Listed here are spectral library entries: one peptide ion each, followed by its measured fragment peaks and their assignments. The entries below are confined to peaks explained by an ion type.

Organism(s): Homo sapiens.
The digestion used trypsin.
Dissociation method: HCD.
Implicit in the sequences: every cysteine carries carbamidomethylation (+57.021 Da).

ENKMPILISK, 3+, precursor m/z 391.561
102.055 : 16 [a1]
104.053 : 19 [immonium M]
129.102 : 100 [y1-H2O]
130.086 : 39 [y1-NH3]
147.113 : 55 [y1]
216.135 : 22 [y2-H2O]
234.145 : 87 [y2]
324.228 : 9 [int PIL]
347.228 : 42 [y3]
354.176 : 16 [b3-H2O]
460.311 : 57 [y4]
485.217 : 57 [b4-H2O]
503.225 : 17 [b4]
573.398 : 8 [y5]
582.264 : 21 [b5-H2O]
670.444 : 11 [y6]
695.352 : 15 [b6-H2O]
How sure: confident

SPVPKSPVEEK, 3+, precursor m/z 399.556
129.102 : 72 [y1-H2O]
130.086 : 10 [y1-NH3]
147.113 : 17 [y1]
157.097 : 45 [a2]
169.133 : 63 [int PV-CO]
185.092 : 39 [b2]
197.128 : 27 [int PV]
226.155 : 50 [int PK]
246.153 : 6 [b5-H2O^2]
255.158 : 10 [b5^2]
258.145 : 13 [y2-H2O]
266.149 : 6 [b3-H2O]
276.155 : 17 [y2]
284.159 : 10 [b3]
295.176 : 5 [int PKS-H2O]
301.163 : 28 [y5^2]
313.188 : 11 [int PKS]
326.171 : 5 [int PVE]
344.680 : 4 [y6^2]
347.200 : 5 [b7^2]
370.546 : 16 [y10^3]
387.188 : 18 [y3-H2O]
405.197 : 13 [y3]
408.728 : 6 [y7^2]
448.248 : 15 [y8-H2O^2]
455.213 : 4 [int PVEE]
457.253 : 100 [y8^2]
504.266 : 13 [y4]
506.786 : 13 [y9^2]
509.308 : 6 [b5]
601.319 : 39 [y5]
670.343 : 6 [y6-H2O]
688.351 : 54 [y6]
816.444 : 16 [y7]
913.497 : 20 [y8]
How sure: confident

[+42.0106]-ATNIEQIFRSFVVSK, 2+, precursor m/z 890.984
101.071 : 37 [immonium Q]
120.081 : 65 [immonium F]
129.102 : 91 [y1-H2O]
130.086 : 44 [y1-NH3]
147.113 : 89 [y1]
234.145 : 100 [y2]
311.135 : 36 [b3-H2O]
329.146 : 47 [b3]
333.212 : 45 [y3]
442.228 : 42 [b4]
969.559 : 24 [y8]
1339.741 : 48 [y11]
1349.684 : 40 [b11]
1448.757 : 49 [b12]
1547.822 : 40 [b13]
How sure: confident

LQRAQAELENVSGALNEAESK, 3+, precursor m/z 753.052
243.133 : 8 [int EL]
357.176 : 8 [int LEN]
399.216 : 10 [b7^2]
434.223 : 10 [y4]
455.758 : 9 [b8^2]
456.248 : 4 [int LENV]
520.279 : 16 [b9^2]
563.261 : 6 [y5]
568.790 : 6 [b10-NH3^2]
577.301 : 22 [b10^2]
597.346 : 11 [b5]
626.835 : 25 [b11^2]
668.385 : 9 [b6]
677.309 : 20 [y6]
747.382 : 6 [precursor-NH3^3]
790.394 : 20 [y7]
797.425 : 39 [b7]
861.430 : 11 [y8]
910.509 : 21 [b8]
918.451 : 45 [y9]
1005.483 : 100 [y10]
1039.552 : 28 [b9]
1104.553 : 10 [y11]
1153.597 : 25 [b10]
1218.592 : 9 [y12]
1224.663 : 4 [a11]
1252.658 : 5 [b11]
How sure: confident